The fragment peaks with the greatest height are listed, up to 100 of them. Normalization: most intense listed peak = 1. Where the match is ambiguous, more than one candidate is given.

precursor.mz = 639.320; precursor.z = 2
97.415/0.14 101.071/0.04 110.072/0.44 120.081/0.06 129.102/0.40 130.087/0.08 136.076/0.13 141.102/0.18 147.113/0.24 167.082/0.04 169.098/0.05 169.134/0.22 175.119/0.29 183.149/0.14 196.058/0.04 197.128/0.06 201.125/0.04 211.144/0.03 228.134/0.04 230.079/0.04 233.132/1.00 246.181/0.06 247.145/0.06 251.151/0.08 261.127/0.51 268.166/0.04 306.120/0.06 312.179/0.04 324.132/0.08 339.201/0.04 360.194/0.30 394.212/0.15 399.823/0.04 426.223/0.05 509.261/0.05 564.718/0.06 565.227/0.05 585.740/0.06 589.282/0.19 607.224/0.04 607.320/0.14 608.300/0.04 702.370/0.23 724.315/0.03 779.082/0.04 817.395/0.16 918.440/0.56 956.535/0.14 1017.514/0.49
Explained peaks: 110.072 (Imm-H); 136.076 (Imm-Y); 175.119 (y1); 197.128 (b2-CH4SO); 201.125 (internal-VT); 233.132 (a2); 261.127 (b2); 312.179 (y2); 360.194 (b3); 426.223 (y3); 509.261 (y8 2+); 589.282 (y4); 607.320 (precursor-CH4SO 2+); 702.370 (y5); 817.395 (y6); 918.440 (y7); 1017.514 (y8)
Peptide call: M[+15.9949]IVTDIYNHR
Certainty: 0.99
Close rivals: -
Modified residues: oxidation on M1
Molecular formula: C55H88N16O17S
Share of listed intensity explained: 63%
Bond coverage: 8 of 9
Measured neutral mass: 1276.625 Da

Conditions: Taxon: Homo sapiens. The sample: material: cord blood-derived erythroid cells; fraction: SCX fraction 4; method: Q Exactive, label-free. Protein digestion was performed with trypsin. Frag. method: HCD.